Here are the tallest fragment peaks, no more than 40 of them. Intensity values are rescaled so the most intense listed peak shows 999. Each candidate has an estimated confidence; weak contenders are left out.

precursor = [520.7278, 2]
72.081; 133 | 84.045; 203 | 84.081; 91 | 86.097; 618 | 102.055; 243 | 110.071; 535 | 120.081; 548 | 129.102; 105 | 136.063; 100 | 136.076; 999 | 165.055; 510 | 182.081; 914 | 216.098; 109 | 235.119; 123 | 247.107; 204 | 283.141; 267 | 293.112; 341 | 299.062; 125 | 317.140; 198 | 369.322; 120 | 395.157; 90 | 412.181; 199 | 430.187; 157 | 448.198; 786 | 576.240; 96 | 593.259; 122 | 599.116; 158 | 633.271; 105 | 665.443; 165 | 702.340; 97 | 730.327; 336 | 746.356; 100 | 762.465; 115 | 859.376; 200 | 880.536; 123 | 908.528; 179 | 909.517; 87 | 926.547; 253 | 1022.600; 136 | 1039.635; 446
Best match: FYHPGQEY
Chance of being right: 80%
Neutral mass: 1039.441 Da
Annotated peaks: imm. E-H2O 84.045, imm. E 102.055, imm. H 110.071, imm. F 120.081, imm. Y 136.076, y1 182.081, int(HP) 235.119, a2 283.141, y2-H2O 293.112, int(PGQE) 412.181, b7^2 430.187, b3 448.198, y5-NH3 576.240, y5 593.259, a6 702.340, b6 730.327, b7 859.376

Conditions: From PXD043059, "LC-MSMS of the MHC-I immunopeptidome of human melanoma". The sample comes from Homo sapiens. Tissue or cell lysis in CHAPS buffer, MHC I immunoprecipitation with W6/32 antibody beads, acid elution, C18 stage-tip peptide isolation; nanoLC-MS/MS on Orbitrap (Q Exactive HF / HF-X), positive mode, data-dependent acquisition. The sample: extract: MHC class I immunoprecipitated peptides. No digest: the peptides were measured without adding a protease.